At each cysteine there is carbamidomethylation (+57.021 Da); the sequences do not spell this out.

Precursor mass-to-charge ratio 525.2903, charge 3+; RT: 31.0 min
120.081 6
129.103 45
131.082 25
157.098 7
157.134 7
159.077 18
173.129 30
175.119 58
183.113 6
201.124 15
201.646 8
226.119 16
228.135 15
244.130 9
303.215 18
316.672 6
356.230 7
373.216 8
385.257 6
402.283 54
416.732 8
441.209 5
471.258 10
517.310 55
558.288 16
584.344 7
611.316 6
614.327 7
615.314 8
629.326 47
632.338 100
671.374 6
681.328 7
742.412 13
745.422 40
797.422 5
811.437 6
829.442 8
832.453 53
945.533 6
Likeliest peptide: SADKGVALSLDDVKR
Posterior probability: 99%
Formula: C66H116N20O24 | Monoisotopic mass: 1572.8471 Da | Protein: Acid-sensing ion channel 1 (ASIC1, P78348) | Residues: 479-493 | Organism: Homo sapiens | Precursor neutral mass: 1572.849 Da
Annotation: 129.103 = int GV-CO, 131.082 = a2, 157.098 = int GV, 159.077 = b2, 173.129 = int LS-CO, 175.119 = y1, 183.113 = int LS-H2O, 201.124 = int LS, 201.646 = y3^2, 228.135 = int GVA, 244.130 = int DK, 303.215 = y2, 316.672 = y5^2, 356.230 = int KGVA, 373.216 = y6^2, 385.257 = y3-NH3, 402.283 = y3, 416.732 = y7^2, 441.209 = b5-H2O, 517.310 = y4, 558.288 = b6, 611.316 = b7-H2O, 614.327 = y5-H2O, 615.314 = y5-NH3, 629.326 = b7, 632.338 = y5, 742.412 = b8, 745.422 = y6, 811.437 = b9-H2O, 829.442 = b9, 832.453 = y7, 945.533 = y8

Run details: Biological source: Homo sapiens. Method used for fragmentation: HCD.